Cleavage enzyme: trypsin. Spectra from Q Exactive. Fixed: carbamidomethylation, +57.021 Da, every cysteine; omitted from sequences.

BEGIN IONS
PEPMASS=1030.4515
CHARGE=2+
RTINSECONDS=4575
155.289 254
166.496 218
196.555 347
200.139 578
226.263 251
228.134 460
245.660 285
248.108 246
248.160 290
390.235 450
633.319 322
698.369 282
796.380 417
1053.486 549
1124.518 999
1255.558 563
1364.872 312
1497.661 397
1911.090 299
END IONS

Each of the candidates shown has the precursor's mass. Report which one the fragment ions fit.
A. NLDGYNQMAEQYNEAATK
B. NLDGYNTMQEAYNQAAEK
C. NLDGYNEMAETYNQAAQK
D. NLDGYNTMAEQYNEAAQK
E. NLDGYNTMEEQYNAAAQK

Choice A, NLDGYNQMAEQYNEAATK.

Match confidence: 99%
What each peak is:
248.160 → y2
390.235 → y4
633.319 → y6
796.380 → y7
1053.486 → y9
1124.518 → y10
1255.558 → y11
1497.661 → y13
228.134 → b2
200.139 → a2